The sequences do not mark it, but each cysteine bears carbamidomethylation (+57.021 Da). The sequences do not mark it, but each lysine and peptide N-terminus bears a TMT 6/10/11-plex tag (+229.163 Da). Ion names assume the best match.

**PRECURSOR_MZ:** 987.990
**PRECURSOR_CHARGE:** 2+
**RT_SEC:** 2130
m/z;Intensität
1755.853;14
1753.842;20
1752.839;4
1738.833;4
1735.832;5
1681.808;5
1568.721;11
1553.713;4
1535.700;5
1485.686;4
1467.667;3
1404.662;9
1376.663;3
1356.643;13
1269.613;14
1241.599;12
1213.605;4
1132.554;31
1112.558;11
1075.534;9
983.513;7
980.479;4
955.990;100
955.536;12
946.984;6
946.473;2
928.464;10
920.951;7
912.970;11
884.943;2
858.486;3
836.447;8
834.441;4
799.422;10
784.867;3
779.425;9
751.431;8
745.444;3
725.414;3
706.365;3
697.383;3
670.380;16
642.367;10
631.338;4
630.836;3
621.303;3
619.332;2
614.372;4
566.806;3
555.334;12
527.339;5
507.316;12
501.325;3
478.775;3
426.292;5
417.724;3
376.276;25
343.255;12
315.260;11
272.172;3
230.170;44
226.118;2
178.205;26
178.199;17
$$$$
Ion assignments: y1 +K at 376.276 | y2 +M at 507.316 | y3 +Y at 670.380 | y4 +E at 799.422 | y5 +E at 928.464 | y6 +F at 1075.534 | y7 +G at 1132.554 | y8 +H at 1269.613 | y9 +S at 1356.643 | y10 +E at 1485.686 | b1 +L at 343.255 | b3 +M[+15.9949]E at 619.332 | b4 +S at 706.365 | y10-H2O at 1467.667 | y11-CH4SO at 1568.721 | b2-CH4SO at 426.292 | b3-CH4SO at 555.334 | b4-CH4SO at 642.367 | b5-CH4SO at 779.425 | b6-CH4SO at 836.447 | b7-CH4SO at 983.513 | b8-CH4SO at 1112.558 | b9-CH4SO at 1241.599 | b10-CH4SO at 1404.662 | b11-CH4SO at 1535.700 | a1 at 315.260 | p-CH4SO++ at 955.990 | whole tag at 230.170
Putative peptide: LM[+15.9949]ESHGFEEYMK
Probability correct: 0.99
Elemental formula: C82[13C]8H137N17[15N]2O26S2; Calculated mass: 1973.9633 Da; Share of listed intensity explained: 67%; Taxon: Mus musculus; Observed mass: 1973.965 Da; Residues whose order the peaks leave open: none

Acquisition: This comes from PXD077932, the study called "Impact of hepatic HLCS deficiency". The sample comes from Mus musculus. Recorded for this sample: run type: fraction series; material: liver; genotype: Hlcs floxed; time: 24 h fasted; tmt mix: eGFP-injected control and iCre-injected Hlcs liver knockout; fraction: 1. The proteins underwent trypsin digestion. Which instrument and fragmentation? Orbitrap Fusion Lumos and HCD.